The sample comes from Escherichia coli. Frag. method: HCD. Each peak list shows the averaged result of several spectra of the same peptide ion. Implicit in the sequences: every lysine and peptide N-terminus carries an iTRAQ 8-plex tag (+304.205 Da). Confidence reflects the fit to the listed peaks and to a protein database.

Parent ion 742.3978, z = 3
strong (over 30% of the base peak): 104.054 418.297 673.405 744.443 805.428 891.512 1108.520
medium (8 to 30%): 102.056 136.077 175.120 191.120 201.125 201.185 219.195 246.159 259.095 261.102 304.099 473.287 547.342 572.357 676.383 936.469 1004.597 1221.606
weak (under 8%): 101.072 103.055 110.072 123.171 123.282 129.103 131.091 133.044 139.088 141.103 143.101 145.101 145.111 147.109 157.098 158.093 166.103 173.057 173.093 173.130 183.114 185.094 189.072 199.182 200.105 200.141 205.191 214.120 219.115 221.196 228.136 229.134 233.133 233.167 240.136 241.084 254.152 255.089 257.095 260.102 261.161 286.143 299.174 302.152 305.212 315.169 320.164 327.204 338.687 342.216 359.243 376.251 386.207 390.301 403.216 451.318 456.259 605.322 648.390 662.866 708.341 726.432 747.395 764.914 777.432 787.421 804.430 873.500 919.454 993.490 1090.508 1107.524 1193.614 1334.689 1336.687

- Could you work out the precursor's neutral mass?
  The calculation (m/z − 1.00728) × 3 returns 2224.172 Da.

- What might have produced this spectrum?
  LEEEMGDLLFATVNLAR [0.99]

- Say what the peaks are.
  E immonium 102.056 | M immonium 104.054 | internal-AT-CO 145.101 | y1-NH3+ 158.093 | internal-GD 173.057 | internal-AT 173.093 | internal-TV-CO 173.130 | y1+ 175.120 | internal-TV-H2O 183.114 | internal-MG 189.072 | internal-FA-CO 191.120 | internal-NL-CO 200.141 | internal-TV 201.125 | internal-VN 214.120 | internal-FA 219.115 | internal-NL 228.136 | y2-NH3+ 229.134 | internal-LF-CO 233.167 | internal-EE-H2O 241.084 | y2+ 246.159 | internal-EE 259.095 | internal-EE M+1 260.102 | internal-LF 261.161 | internal-GDL 286.143 | internal-NLA 299.174 | internal-FAT-H2O 302.152 | internal-MGD 304.099 | tag ion 305.212 | internal-TVN 315.169 | internal-FAT 320.164 | internal-VNL 327.204 | y3-NH3+ 342.216 | y3+ 359.243 | internal-ATVN 386.207 | a1+ 390.301 | b1+ 418.297 | y4-NH3+ 456.259 | y4+ 473.287 | b2+ 547.342 | y5+ 572.357 | a3+ 648.390 | y6+ 673.405 | b3+ 676.383 | y7-H2O+ 726.432 | y7+ 744.443 | a4+ 777.432 | b4-H2O+ 787.421 | b4+ 805.428 | y8-H2O+ 873.500 | y8+ 891.512 | b5+ 936.469 | b6+ 993.490 | y9+ 1004.597 | b7-H2O+ 1090.508 | b7+ 1108.520 | a8+ 1193.614 | b8+ 1221.606 | b9+ 1334.689